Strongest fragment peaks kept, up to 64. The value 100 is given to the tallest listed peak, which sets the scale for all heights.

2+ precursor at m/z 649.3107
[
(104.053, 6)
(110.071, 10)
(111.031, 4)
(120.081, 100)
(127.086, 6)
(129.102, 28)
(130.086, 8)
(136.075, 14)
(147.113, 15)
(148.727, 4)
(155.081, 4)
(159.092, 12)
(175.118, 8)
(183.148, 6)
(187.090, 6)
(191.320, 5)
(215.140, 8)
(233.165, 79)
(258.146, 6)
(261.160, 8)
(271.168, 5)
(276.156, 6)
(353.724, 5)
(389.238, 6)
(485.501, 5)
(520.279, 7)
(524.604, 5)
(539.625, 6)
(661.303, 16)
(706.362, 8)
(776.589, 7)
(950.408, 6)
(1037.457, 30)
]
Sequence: FISDEWMIEK, 99%
Modified residues: none; Precursor mass error: +0.6 ppm; Share of listed intensity explained: 71%; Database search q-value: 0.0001; Organism: Diaphorina citri; Neutral mass: 1296.607 Da
Fragment matches:
[
(104.053, 6) = immonium M
(110.071, 10) = n/a
(111.031, 4) = n/a
(120.081, 100) = immonium F
(127.086, 6) = n/a
(129.102, 28) = y1-H2O+
(130.086, 8) = y1-NH3+
(136.075, 14) = n/a
(147.113, 15) = y1+
(148.727, 4) = n/a
(155.081, 4) = n/a
(159.092, 12) = immonium W
(175.118, 8) = n/a
(183.148, 6) = n/a
(187.090, 6) = n/a
(191.320, 5) = n/a
(215.140, 8) = n/a
(233.165, 79) = a2+
(258.146, 6) = y2-H2O+
(261.160, 8) = b2+
(271.168, 5) = n/a
(276.156, 6) = y2+
(353.724, 5) = n/a
(389.238, 6) = y3+
(485.501, 5) = n/a
(520.279, 7) = y4+
(524.604, 5) = n/a
(539.625, 6) = n/a
(661.303, 16) = n/a
(706.362, 8) = y5+
(776.589, 7) = n/a
(950.408, 6) = n/a
(1037.457, 30) = y8+
]

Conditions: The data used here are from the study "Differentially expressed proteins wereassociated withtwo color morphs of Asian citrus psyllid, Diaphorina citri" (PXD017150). The sample was sourced from Diaphorina citri. Digestion protease: trypsin. Instrument: Q Exactive.